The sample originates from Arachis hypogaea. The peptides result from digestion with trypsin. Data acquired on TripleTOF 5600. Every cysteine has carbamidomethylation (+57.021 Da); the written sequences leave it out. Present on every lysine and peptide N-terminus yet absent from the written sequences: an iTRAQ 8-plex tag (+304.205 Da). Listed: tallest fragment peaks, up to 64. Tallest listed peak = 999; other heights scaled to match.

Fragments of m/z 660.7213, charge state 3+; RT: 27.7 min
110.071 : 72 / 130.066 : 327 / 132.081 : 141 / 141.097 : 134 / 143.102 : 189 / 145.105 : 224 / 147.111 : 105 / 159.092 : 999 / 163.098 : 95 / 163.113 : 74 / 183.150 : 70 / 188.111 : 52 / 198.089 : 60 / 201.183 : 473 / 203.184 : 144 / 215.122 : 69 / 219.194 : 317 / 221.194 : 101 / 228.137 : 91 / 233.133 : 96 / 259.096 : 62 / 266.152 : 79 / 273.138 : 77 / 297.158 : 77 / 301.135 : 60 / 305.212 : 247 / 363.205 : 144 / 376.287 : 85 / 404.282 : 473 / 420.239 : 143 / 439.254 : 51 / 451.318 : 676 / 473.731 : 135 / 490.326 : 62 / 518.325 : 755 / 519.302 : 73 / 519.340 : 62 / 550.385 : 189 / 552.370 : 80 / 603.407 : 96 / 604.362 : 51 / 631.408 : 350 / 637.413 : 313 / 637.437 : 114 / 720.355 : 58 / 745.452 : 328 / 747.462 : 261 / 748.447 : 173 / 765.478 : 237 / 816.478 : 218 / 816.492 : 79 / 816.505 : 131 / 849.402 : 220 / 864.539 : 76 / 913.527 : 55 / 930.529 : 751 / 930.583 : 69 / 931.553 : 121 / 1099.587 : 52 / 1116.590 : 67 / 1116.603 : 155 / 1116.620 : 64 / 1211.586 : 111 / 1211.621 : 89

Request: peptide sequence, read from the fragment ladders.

At charge 3+, a precursor m/z of 660.7213 gives a neutral mass of 1979.142 Da.

For the y series, read from the C-terminus and start from water plus a proton (19.018):
y1 451.318: +432.300 = K(+304.21)
y2 550.385: +99.067 = V
y3 637.413: +87.028 = S
y4 765.478: +128.065 = Q
y5 864.539: +99.061 = V
Going from the last y ion to the whole peptide (MH+): 1115.61 = an unread stretch

b series, read from the N-terminus, beginning at a proton (1.007):
b1 404.282: +403.275 = V with the terminal +304.21
b2 518.325: +114.043 = N
b3 631.408: +113.083 = L/I
b4 745.452: +114.044 = N
b5 816.492: +71.040 = A
b6 930.529: +114.037 = N
b7 1116.603: +186.074 = W

This spectrum was matched to VNINANWVQSVK, which has a computed mass of 1979.141 Da. These steps cannot tell L from I.

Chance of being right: 99%
Peak assignments:
imm W 159.092
whole tag 305.212
a1 376.287
b1 404.282
y1 451.318
a2 490.326
b2 518.325
y2 550.385
a3 603.407
b3 631.408
y3 637.413
b4 745.452
y4-H2O 747.462
y4-NH3 748.447
y4 765.478
b5 816.492
y5 864.539
b6 930.529
b7-NH3 1099.587
b7 1116.603